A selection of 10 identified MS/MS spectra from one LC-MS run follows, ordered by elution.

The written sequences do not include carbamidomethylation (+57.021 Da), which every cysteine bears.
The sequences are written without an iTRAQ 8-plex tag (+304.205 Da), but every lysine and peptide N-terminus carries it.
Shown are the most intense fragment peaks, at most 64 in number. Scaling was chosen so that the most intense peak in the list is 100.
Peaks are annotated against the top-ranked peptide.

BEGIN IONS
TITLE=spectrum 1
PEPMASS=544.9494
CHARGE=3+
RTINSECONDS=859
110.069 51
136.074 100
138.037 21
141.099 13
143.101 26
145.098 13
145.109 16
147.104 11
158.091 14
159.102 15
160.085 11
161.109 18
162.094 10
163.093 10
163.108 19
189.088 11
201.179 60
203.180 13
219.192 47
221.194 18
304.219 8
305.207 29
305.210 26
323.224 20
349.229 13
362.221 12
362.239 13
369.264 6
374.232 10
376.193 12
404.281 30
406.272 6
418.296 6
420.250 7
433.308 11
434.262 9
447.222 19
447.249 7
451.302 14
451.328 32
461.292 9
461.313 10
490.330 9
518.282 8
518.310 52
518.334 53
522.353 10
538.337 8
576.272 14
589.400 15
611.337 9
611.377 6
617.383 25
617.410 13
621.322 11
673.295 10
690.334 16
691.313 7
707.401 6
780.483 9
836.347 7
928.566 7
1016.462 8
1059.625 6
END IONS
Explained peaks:
* 136.07 = immonium Y
* 158.09 = y1-NH3
* 305.21 = intact tag
* 376.19 = y4
* 404.28 = b1
* 447.22 = y5
* 490.33 = a2
* 576.27 = y6
* 589.40 = a3
* 617.38 = b3
* 673.30 = y7-NH3
* 836.35 = y8-NH3
* 1016.46 = y9
Plausible peptides:
  VNVYYNEASGGR [90%]
PTMs: only the fixed ones; Monoisotopic mass: 1631.8210 Da; Precursor error: +3.3 ppm; Cleavages seen: 5 of 11; Stretches of unproven order: N2-V3, Y4-N6, S9-R12

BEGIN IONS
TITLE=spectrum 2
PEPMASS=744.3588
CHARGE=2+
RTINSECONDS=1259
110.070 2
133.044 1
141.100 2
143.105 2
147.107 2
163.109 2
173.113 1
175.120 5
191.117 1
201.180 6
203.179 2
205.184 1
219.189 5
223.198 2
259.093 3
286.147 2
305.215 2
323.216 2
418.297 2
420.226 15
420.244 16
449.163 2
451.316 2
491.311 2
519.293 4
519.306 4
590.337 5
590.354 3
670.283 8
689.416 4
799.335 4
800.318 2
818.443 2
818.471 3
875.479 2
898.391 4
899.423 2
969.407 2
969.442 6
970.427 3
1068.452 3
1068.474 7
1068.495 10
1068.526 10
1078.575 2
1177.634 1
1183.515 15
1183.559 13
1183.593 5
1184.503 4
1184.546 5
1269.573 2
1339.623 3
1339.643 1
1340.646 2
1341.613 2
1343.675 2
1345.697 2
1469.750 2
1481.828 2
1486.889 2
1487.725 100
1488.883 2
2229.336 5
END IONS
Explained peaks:
* 133.04 = immonium C(cam)
* 175.12 = y1
* 305.22 = intact tag
* 420.24 = b1
* 449.16 = y3-NH3
* 491.31 = a2
* 519.31 = b2
* 590.34 = b3
* 670.28 = y5
* 689.42 = b4
* 799.34 = y6
* 818.44 = b5
* 875.48 = b6
* 898.39 = y7
* 969.44 = y8
* 1068.50 = y9
* 1487.73 = precursor
Plausible peptides:
  DVAVEGFCMR [99%]
PTMs: only the fixed ones; Monoisotopic mass: 1486.7215 Da; Precursor error: -12.4 ppm; Cleavages seen: 7 of 9; Stretches of unproven order: F7-M9

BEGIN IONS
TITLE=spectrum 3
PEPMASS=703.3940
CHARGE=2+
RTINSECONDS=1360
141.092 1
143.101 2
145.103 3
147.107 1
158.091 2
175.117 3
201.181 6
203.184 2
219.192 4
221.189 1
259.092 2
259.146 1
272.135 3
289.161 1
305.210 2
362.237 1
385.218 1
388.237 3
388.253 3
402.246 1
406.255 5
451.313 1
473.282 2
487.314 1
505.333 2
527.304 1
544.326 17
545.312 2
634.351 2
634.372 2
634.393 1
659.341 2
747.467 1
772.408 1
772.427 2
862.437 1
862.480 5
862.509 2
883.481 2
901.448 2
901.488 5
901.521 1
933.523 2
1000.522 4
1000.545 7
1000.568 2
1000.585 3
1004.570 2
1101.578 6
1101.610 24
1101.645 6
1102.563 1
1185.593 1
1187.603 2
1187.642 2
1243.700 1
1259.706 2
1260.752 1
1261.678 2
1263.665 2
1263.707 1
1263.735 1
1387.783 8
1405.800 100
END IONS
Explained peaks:
* 158.09 = y1-NH3
* 175.12 = y1
* 272.14 = y3-NH3
* 289.16 = y3
* 305.21 = intact tag
* 385.22 = y4-NH3
* 402.25 = y4
* 406.26 = b1
* 473.28 = y5
* 487.31 = b2-H2O
* 505.33 = b2
* 544.33 = y6
* 634.37 = b3
* 659.34 = y7
* 747.47 = b4
* 772.43 = y8
* 862.48 = b5
* 883.48 = y9-H2O
* 901.49 = y9
* 933.52 = b6
* 1000.55 = y10
* 1004.57 = b7
* 1405.80 = precursor
Plausible peptides:
  TVELDAALGGR [99%]
PTMs: only the fixed ones; Monoisotopic mass: 1404.7879 Da; Precursor error: -10.3 ppm; Cleavages seen: 9 of 10; Source protein: HP domain-containing protein (Ahy_A04g020442, A0A445DHP5); Residues: 84-94; Stretches of unproven order: none

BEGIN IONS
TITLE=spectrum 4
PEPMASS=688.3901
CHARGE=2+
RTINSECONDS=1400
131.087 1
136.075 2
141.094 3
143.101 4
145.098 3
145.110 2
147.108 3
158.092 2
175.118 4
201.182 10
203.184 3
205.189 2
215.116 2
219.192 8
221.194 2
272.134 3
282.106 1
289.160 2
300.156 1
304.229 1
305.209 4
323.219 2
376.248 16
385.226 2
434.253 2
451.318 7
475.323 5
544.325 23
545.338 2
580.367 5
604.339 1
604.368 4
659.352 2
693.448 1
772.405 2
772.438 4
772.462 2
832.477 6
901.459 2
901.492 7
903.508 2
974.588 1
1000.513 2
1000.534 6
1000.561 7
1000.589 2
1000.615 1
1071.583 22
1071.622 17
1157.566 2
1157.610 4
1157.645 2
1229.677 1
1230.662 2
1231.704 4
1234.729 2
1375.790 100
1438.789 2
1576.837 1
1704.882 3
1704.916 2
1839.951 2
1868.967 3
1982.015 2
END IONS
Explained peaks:
* 158.09 = y1-NH3
* 175.12 = y1
* 215.12 = y2-NH3
* 272.13 = y3-NH3
* 289.16 = y3
* 300.16 = int LDA
* 376.25 = b1
* 385.23 = y4-NH3
* 475.32 = b2
* 544.33 = y6
* 604.37 = b3
* 659.35 = y7
* 772.44 = y8
* 832.48 = b5
* 901.46 = y9
* 903.51 = b6
* 1000.53 = y10
* 1375.79 = precursor
Plausible peptides:
  AVELDAALGGR [99%]
PTMs: only the fixed ones; Monoisotopic mass: 1374.7774 Da; Precursor error: -8.5 ppm; Cleavages seen: 8 of 10; Stretches of unproven order: A7-L8

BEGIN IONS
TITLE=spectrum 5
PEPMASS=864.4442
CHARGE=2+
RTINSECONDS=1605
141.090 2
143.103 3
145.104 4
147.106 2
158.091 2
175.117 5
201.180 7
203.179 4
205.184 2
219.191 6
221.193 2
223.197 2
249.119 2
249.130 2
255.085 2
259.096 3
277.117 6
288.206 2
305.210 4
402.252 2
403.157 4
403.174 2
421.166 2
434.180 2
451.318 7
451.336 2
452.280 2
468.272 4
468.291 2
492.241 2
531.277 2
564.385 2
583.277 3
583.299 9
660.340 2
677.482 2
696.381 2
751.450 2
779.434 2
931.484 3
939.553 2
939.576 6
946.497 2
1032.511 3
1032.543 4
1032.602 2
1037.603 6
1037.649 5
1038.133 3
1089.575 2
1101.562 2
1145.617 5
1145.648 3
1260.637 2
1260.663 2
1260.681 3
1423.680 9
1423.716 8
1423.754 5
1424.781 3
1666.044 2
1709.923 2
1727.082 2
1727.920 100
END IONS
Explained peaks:
* 158.09 = y1-NH3
* 175.12 = y1
* 288.21 = y2
* 402.25 = y3
* 468.27 = b1
* 583.30 = b2
* 660.34 = y5
* 696.38 = b3
* 779.43 = b4-H2O
* 931.48 = y8
* 1032.54 = y9
* 1145.62 = y10
* 1260.64 = y11
* 1423.68 = b10-NH3
* 1727.92 = precursor
Plausible peptides:
  YDITGLTEENLR [99%]
PTMs: only the fixed ones; Monoisotopic mass: 1726.9044 Da; Precursor error: -17.7 ppm; Cleavages seen: 8 of 11; Stretches of unproven order: G5-T7

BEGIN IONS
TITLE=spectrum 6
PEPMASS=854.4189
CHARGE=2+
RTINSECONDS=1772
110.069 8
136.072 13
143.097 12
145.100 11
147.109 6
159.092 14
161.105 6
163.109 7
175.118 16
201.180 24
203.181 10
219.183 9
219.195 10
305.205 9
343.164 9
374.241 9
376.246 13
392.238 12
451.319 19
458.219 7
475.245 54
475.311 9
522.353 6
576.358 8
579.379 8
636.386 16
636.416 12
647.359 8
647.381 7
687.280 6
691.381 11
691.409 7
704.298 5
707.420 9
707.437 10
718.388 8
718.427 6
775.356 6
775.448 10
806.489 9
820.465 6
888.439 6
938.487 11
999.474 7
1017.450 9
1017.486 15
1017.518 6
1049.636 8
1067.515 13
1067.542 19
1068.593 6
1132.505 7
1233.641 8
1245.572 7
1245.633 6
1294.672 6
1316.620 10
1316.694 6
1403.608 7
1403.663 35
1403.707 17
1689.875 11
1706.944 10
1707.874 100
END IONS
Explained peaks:
* 159.09 = immonium W
* 175.12 = y1
* 392.24 = b1
* 458.22 = y4-NH3
* 475.25 = y4
* 576.36 = b3
* 687.28 = y6-NH3
* 691.38 = b4
* 704.30 = y6
* 775.36 = y7
* 888.44 = y8
* 999.47 = y9-H2O
* 1017.49 = y9
* 1132.51 = y10
* 1233.64 = b9
* 1245.57 = y11
* 1316.62 = y12
Plausible peptides:
  SALDELANDGGWR [99%]
PTMs: only the fixed ones; Monoisotopic mass: 1706.8531 Da; Precursor error: -17.5 ppm; Cleavages seen: 9 of 12; Stretches of unproven order: N8-D9, G10-W12

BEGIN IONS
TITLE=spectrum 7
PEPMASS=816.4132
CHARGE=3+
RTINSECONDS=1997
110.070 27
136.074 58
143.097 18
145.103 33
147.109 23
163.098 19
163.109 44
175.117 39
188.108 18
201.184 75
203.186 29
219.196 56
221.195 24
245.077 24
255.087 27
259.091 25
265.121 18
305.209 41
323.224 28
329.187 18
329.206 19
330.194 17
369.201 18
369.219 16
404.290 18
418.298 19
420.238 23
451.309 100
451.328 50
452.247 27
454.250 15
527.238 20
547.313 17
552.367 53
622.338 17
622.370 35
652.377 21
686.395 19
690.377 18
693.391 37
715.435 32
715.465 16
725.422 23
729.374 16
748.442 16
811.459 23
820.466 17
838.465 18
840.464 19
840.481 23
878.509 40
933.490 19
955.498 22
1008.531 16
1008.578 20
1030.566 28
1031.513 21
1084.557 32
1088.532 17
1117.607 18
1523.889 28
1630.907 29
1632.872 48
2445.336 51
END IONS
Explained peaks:
* 136.07 = immonium Y
* 451.33 = y1
* 452.25 = b1
* 552.37 = y2
* 693.39 = b4
* 715.44 = y3
* 840.46 = b5
* 878.51 = y4
* 955.50 = b6
Plausible peptides:
  M[Oxidation]GLAFDEQDLEYYTK [99%]
PTMs: oxidation on M1; Monoisotopic mass: 2446.2188 Da; Precursor error: -0.4 ppm; Cleavages seen: 8 of 14; Stretches of unproven order: G2-A4, E7-E11

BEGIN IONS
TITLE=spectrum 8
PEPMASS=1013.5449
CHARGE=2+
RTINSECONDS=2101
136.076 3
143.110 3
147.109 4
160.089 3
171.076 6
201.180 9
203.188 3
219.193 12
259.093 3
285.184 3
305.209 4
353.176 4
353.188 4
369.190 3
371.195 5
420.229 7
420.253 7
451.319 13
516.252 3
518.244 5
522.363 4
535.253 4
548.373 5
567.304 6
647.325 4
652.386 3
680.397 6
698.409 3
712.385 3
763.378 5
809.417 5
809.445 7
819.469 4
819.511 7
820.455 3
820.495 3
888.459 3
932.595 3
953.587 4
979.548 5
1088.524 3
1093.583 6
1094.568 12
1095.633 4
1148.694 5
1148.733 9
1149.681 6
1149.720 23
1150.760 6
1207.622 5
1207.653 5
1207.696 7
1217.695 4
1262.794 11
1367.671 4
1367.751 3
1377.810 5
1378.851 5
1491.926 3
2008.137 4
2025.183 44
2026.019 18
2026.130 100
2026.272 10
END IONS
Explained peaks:
* 451.32 = y1
* 522.36 = y2
* 567.30 = b2
* 652.39 = a3
* 680.40 = b3
* 809.45 = b4
* 979.55 = b6
* 1094.57 = b7
* 1207.65 = b8
* 1217.70 = y9
* 2026.13 = precursor
Plausible peptides:
  DFIEGLDIPEAAK [90%]
PTMs: only the fixed ones; Monoisotopic mass: 2025.1244 Da; Precursor error: -24.2 ppm; Cleavages seen: 8 of 12; Stretches of unproven order: D1-F2, G5-L6, P9-A11

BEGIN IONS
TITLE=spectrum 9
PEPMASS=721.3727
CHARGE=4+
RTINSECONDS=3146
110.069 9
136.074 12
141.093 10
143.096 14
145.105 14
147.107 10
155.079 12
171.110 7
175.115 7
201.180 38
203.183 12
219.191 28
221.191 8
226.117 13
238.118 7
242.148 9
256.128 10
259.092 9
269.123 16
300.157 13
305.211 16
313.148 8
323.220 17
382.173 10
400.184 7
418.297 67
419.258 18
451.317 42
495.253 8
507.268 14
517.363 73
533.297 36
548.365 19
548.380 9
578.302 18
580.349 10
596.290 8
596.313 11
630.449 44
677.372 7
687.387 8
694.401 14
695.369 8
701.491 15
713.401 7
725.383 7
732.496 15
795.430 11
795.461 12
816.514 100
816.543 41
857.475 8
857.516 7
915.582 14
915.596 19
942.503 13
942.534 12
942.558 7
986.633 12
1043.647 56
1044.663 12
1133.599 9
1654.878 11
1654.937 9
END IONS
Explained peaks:
* 110.07 = immonium H
* 175.12 = y1
* 305.21 = intact tag
* 419.26 = b1
* 533.30 = b2
* 687.39 = y6
* 857.48 = b5
* 1133.60 = y10
Plausible peptides:
  NNPQVLGMNHIQVFEAVVNELGR [90%]
PTMs: only the fixed ones; Monoisotopic mass: 2881.5176 Da; Precursor error: -19.4 ppm; Cleavages seen: 6 of 22; Source protein: Glycoside hydrolase family 5 domain-containing protein (Ahy_A02g005385, A0A445E6U9); Residues: 121-143; Stretches of unproven order: P3-V5, L6-V13, F14-V17, V18-G22
Further peaks fit a co-eluting peptide: LVIADVAGLAPGTGSLTVFTNEK/4 at m/z 721.16, with y1 451.32, b2 517.36, b3 630.45, y3 694.40, b4 701.49, b5 816.51, b6 915.58, b8 1043.65

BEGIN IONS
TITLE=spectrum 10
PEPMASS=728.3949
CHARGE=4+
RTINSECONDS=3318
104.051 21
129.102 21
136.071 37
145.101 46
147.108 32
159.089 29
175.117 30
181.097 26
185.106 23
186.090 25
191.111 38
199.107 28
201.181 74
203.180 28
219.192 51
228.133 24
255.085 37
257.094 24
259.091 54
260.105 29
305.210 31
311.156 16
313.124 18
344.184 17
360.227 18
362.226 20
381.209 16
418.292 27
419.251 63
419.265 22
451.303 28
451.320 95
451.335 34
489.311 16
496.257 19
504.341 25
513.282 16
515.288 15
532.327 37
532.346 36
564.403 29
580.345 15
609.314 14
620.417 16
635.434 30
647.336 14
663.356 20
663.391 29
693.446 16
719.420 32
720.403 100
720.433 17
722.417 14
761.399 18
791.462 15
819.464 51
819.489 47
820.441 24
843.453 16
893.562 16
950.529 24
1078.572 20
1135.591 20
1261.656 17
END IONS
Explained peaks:
* 104.05 = immonium M
* 419.25 = b1
* 451.32 = y1
* 504.34 = a2
* 532.35 = b2
* 564.40 = y2
* 635.43 = y3
* 663.39 = b3
* 720.40 = b4
* 819.46 = b5
* 950.53 = b6
* 1078.57 = b7
* 1135.59 = b8
* 1261.66 = b10-H2O
Plausible peptides:
  NLMGVMQGGSIPTLSNLEEALK [99%]
PTMs: only the fixed ones; Monoisotopic mass: 2909.5816 Da; Precursor error: -10.7 ppm; Cleavages seen: 11 of 21; Stretches of unproven order: G9-E19

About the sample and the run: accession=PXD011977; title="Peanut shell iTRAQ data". The sample material stems from Arachis hypogaea. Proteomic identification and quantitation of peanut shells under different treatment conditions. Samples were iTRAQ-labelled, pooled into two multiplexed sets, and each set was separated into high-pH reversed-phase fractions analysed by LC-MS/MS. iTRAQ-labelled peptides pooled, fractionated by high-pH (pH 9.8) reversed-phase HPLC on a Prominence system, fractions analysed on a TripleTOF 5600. Recorded for this sample: run type: fraction series; material: shell; extract: high-pH reversed-phase peptide fraction; itraq channels: mixed treatment conditions. For digestion, trypsin was used. Measurements were performed with TripleTOF 5600 as the instrument.